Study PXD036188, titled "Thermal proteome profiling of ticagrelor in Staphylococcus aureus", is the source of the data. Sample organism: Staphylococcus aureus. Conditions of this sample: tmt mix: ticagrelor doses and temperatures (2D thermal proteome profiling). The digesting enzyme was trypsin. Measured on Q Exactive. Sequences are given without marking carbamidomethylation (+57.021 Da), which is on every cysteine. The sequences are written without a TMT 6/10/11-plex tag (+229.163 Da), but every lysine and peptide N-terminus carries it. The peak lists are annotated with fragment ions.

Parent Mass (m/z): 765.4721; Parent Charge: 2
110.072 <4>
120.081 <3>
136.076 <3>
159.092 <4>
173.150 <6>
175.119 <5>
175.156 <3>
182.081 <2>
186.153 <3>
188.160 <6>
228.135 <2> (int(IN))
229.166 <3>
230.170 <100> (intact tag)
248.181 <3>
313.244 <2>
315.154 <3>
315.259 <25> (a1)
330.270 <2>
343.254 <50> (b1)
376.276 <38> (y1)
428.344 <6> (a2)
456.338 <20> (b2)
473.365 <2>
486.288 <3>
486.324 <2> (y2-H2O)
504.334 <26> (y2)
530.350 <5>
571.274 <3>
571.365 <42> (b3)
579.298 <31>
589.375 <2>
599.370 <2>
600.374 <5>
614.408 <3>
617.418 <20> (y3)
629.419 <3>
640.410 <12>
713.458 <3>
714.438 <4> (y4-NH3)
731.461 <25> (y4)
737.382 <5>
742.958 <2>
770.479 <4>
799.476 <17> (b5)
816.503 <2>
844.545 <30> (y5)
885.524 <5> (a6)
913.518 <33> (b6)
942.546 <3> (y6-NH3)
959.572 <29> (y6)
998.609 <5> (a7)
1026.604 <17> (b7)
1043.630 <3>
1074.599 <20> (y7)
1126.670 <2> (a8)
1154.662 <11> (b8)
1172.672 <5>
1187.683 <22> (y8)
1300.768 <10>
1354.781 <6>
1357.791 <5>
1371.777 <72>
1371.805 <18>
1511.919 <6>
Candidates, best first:
- LIDDINLQK, 0.99
Mods: only the fixed ones | Formula: C63[13C]8H122N14[15N]2O20 | Calculated mass: 1528.9230 Da | Bond coverage: 8 of 8 | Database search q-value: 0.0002 | Observed mass: 1528.930 Da | Residues the ladder does not order: none